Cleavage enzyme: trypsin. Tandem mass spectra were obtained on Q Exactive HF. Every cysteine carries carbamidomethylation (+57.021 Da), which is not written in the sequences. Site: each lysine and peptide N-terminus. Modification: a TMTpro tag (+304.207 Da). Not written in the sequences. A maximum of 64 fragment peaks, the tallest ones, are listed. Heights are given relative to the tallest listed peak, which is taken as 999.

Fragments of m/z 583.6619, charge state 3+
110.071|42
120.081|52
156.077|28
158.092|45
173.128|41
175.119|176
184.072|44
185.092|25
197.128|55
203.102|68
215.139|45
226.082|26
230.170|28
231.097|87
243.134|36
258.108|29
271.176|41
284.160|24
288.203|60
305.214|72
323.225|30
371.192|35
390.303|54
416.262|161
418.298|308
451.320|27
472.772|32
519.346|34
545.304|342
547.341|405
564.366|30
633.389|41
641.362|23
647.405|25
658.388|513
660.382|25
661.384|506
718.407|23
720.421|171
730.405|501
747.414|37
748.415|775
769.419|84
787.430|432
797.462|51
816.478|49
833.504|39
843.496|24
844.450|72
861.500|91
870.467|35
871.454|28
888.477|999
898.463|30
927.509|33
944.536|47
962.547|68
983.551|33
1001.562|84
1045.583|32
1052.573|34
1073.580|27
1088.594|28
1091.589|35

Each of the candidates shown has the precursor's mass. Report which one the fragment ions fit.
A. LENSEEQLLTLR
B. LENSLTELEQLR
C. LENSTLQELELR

B fits best.

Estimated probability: 0.99
Peak annotations: 888.477 -> y7, 748.415 -> b4, 658.388 -> y5, 661.384 -> b3, 730.405 -> b4-18, 787.430 -> y6, 547.341 -> b2, 545.304 -> y4, 418.298 -> b1, 175.119 -> y1, 720.421 -> a4, 416.262 -> y3, 861.500 -> b5, 231.097 -> int TE, 1001.562 -> y8, 769.419 -> y6-18, 305.214 -> tag ion, 203.102 -> int TE-28, 962.547 -> b6, 288.203 -> y2, 197.128 -> int LT-18, 390.303 -> a1, 944.536 -> b6-18, 158.092 -> y1-17, 215.139 -> int LT, 633.389 -> a3, 271.176 -> y2-17, 833.504 -> a5, 243.134 -> int EL, 371.192 -> int LEQ, 1091.589 -> b7, 870.467 -> y7-18, 519.346 -> a2, 983.551 -> y8-18, 258.108 -> int EQ, 871.454 -> y7-17, 1088.594 -> y9, 1073.580 -> b7-18, 843.496 -> b5-18, 641.362 -> y5-17